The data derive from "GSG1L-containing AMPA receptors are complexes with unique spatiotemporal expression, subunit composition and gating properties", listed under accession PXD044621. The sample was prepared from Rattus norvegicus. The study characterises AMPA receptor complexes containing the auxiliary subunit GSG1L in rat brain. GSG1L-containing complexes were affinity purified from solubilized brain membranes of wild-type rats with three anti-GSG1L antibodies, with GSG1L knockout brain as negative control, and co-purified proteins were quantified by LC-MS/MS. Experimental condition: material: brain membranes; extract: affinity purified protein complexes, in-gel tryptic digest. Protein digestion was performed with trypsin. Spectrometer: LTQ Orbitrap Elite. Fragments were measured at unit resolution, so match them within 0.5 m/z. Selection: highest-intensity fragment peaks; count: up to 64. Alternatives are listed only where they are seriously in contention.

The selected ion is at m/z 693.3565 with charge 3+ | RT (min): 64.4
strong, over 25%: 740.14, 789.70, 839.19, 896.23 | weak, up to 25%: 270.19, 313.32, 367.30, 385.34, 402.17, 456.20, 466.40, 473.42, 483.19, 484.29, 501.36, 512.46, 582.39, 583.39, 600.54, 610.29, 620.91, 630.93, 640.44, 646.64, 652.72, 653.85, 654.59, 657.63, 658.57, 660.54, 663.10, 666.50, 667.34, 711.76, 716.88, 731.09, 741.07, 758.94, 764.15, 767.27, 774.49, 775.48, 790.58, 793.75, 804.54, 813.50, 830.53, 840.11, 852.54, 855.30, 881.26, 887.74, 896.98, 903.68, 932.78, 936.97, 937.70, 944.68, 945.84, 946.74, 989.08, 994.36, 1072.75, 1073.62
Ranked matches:
#1 TSVNVVGDSFGAGIVYHLS[Formyl]K 0.85
Mods: formylation on S19
Formula: C93H144N24O30
Monoisotopic mass: 2077.0480 Da
Mass error: -0.2 ppm
Explained intensity: 74%
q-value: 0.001
Precursor neutral mass: 2077.048 Da
Residues the ladder does not order: D8-A12, V15-Y16, H17-K20
Fragment ions:
b5	501.36
y4	512.46
b6-18	582.39
y18(3+)	630.93
b7	657.63
b7 iso1	658.57
y13(2+)	711.76
y14-18(2+)	731.09
y14(2+)	740.14
y6	774.49
y6 iso1	775.48
y15(2+)	789.70
y16(2+)	839.19
y7	887.74
y17(2+)	896.23
y8	944.68
y18(2+)	945.84
y19(2+)	989.08